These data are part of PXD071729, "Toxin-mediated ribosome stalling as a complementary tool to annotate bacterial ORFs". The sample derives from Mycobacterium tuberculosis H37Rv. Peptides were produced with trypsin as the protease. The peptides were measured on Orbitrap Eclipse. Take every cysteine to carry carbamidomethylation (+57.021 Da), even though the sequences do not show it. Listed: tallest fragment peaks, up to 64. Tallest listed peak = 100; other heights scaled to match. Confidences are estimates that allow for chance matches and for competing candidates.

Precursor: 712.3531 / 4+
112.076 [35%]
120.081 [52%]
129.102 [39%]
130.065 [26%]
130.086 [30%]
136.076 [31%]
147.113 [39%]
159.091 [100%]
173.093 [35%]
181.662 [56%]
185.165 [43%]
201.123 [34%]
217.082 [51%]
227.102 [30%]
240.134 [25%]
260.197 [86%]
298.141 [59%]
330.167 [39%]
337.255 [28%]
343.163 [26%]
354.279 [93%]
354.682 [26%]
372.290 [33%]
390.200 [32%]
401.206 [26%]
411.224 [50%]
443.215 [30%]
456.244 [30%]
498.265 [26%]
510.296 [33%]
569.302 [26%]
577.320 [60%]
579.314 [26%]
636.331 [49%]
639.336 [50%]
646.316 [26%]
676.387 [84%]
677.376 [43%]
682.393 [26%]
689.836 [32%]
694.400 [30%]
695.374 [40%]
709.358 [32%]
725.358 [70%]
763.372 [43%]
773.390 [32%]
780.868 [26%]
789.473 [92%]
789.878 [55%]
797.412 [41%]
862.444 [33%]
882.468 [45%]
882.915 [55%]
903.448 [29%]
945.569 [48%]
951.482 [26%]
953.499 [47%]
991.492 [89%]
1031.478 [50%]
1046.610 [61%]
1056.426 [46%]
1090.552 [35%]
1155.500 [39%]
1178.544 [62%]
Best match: ATPEALVESALWEASLFEEHGFGDIK
How sure: firm
Modified residues: none
Precursor mass error: +0.8 ppm
Backbone bonds with an ion: 13 of 25
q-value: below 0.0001
Observed mass: 2845.383 Da
Ions assigned: immonium W 159.091, y(2) 260.197, y(13)++ 725.358, y(10) 1178.544, int(PEA) 298.141, y(15)++ 882.915, y(14)++ 789.878, immonium F 120.081, int(PEAL) 411.224, y(9) 1031.478, int(PEALVE) 639.336, y(6) 636.331, y(1) 147.113, y(1)-H2O 129.102, b(2) 173.093, y(7) 773.390, int(LFE) 390.200, y(12)++ 689.836, y(1)-NH3 130.086, y(8)-NH3++ 443.215, y(14)-H2O++ 780.868, b(10)-H2O 951.482, int(ESAL) 401.206, y(5) 579.314, y(11)++ 646.316